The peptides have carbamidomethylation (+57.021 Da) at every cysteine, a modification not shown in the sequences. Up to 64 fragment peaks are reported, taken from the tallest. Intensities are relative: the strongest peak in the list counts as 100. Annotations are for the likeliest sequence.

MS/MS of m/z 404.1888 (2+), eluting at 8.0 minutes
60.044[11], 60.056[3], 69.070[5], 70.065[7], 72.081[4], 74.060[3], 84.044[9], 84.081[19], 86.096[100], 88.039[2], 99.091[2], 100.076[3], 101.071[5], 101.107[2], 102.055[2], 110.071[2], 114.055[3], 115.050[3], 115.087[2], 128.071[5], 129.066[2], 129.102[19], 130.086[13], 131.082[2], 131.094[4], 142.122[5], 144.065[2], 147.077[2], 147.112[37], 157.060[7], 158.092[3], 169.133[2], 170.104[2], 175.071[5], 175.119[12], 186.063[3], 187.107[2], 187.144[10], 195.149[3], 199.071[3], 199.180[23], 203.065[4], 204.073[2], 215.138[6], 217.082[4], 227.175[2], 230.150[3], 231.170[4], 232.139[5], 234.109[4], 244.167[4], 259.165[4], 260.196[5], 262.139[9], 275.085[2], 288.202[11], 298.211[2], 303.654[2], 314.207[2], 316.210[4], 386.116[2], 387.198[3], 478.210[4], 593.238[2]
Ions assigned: 147.112 is y1, 262.139 is y2, 478.210 is y4, 593.238 is y5, 215.138 is b2, 129.102 is y1-H2O, 130.086 is y1-NH3, 187.144 is a2, 175.071 is DS-CO internal, 199.071 is TD-H2O internal, 203.065 is DS internal, 217.082 is TD internal, 60.044 is immonium S, 74.060 is immonium T, 84.044 is immonium E-H2O, 84.081 is immonium K-NH3, 86.096 is immonium L/I, 88.039 is immonium D, 101.107 is immonium K, 102.055 is immonium E
Candidates:
1. ITDSEDK (0.85)
Modified residues: none
Calculated monoisotopic mass: 806.3658 Da
Intensity explained: 60%
Bonds covered: 4 of 6
Protein match: Basigin (BSG, P35613)
Organism: Homo sapiens

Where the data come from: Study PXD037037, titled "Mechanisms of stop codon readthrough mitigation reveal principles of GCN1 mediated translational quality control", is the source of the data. Organisms in this study: Caenorhabditis elegans and Homo sapiens. Proteins were cut into peptides with trypsin. The instrument in this experiment was Q Exactive HF; ions were fragmented by HCD.